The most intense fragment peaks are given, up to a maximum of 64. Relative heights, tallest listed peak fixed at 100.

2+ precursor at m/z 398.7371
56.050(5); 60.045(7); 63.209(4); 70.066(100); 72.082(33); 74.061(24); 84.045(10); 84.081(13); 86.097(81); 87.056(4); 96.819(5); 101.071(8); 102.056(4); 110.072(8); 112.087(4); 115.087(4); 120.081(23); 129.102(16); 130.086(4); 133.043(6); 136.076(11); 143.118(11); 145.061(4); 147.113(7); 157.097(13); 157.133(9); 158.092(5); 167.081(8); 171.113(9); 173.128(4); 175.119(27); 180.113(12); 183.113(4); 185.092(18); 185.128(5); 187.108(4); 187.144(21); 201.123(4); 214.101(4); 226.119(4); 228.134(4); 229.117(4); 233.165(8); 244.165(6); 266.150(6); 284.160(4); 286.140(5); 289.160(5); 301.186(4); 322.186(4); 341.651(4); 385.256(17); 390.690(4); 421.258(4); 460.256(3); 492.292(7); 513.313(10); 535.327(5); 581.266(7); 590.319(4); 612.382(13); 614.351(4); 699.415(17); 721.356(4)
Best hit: PSVQPLR
Confidence in the match: very high
Chemical formula: C35H61N11O10
Monoisotopic mass: 795.4603 Da
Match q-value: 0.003
Cleavage: one end was not made by the enzyme
Peak labels:
imm P	70.066
imm L/I	86.097
imm V	72.082
y1	175.119
b2	185.092
y3	385.256
y6	699.415
y5	612.382
a2	157.097
imm Q-NH3	84.045
y4	513.313
b2-H2O	167.081
imm Q	101.071
imm S	60.045
b3-H2O	266.150
y1-NH3	158.092
internal QP	226.119
internal VQ	228.134
imm R-NH3	112.087
internal SV	187.108
b3	284.160

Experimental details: Sample conditions: organism: Synechococcus; treatment: uninfected. The enzyme used for digestion was trypsin. Setup: Q Exactive, HCD.